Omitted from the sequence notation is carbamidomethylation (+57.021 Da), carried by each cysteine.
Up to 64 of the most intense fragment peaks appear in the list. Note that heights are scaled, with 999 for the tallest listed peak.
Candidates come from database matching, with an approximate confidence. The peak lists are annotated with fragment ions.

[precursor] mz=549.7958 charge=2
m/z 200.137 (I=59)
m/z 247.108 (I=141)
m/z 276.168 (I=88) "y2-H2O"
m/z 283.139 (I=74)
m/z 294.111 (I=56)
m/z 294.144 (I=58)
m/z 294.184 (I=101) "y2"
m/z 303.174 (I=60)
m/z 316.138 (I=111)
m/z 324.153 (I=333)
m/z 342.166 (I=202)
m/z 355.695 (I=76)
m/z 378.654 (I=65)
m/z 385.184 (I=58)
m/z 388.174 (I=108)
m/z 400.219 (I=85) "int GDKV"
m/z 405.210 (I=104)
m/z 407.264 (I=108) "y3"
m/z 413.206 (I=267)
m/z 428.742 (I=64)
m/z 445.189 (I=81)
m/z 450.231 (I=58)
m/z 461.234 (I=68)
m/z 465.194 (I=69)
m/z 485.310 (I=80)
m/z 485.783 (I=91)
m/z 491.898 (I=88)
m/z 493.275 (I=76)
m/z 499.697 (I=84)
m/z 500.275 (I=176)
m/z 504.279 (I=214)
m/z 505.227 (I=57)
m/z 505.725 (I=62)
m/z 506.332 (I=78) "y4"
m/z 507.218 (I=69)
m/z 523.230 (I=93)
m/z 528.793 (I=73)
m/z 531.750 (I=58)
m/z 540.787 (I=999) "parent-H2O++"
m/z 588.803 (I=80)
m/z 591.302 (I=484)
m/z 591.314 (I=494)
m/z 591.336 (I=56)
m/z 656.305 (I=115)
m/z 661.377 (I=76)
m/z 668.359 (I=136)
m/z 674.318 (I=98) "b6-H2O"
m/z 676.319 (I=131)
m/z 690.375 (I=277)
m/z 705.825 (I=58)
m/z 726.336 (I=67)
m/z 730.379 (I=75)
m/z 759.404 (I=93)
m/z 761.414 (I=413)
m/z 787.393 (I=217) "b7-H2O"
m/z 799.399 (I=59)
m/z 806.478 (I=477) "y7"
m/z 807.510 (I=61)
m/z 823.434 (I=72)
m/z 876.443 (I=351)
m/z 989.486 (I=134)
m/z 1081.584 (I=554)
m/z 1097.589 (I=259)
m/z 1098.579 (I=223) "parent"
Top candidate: EYGDKVLFK (very strong, 98%)
PTMs: none
Calculated monoisotopic mass: 1097.5757 Da
Protein: Energy-dependent translational throttle protein EttA (ettA, A0A0H3CA59)
Residues: 332-340
Organism: Caulobacter vibrioides
Measured neutral mass: 1097.577 Da
Stretches of unproven order: E1-Y2, G3-K5, F8-K9

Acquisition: Origin (species): Caulobacter vibrioides NA1000. Conditions of this sample: strain: NA1000; medium: PYE. The protease used was trypsin. Which instrument? timsTOF Pro.